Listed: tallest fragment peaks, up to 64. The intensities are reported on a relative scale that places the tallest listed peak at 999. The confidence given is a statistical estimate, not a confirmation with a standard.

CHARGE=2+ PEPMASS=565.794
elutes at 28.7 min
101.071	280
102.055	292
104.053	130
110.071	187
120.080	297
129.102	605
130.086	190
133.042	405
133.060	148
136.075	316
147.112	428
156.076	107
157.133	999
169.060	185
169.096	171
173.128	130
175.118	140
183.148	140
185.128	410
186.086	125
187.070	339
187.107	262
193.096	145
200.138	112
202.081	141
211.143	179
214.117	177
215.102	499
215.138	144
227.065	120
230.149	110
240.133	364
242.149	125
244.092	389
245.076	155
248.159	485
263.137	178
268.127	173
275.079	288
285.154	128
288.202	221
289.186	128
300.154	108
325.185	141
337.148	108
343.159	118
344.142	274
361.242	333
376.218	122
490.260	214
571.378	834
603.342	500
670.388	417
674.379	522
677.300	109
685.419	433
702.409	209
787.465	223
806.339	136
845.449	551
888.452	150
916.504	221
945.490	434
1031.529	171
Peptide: EGVC(cam)NPIITK
Reliability: 99%
Alternatives: n/a
Molecular formula: C48H83N13O16S | Calculated mass: 1129.5801 Da | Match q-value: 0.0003 | Neutral mass: 1129.573 Da | Peptide ends: one end was not made by the enzyme | Order not fixed by the main ion series: E1-G2, P6-I7
Annotated peaks:
102.055  a1+
129.102  y1-H2O+
130.086  y1-NH3+
133.042  Imm-C(cam)
147.112  y1+
169.060  b2-H2O+
187.070  b2+
230.149  y2-H2O+
248.159  y2+
268.127  b3-H2O+
325.185  internal NPI
361.242  y3+
571.378  y5+
685.419  y6+
845.449  y7+

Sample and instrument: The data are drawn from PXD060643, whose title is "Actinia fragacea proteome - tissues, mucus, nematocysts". The material is from Actinia fragacea. Experimental condition: extract: SDT buffer protein extract, trypsin digest. Digestion protease: trypsin. Spectra were acquired by HCD fragmentation; the instrument was Q Exactive HF.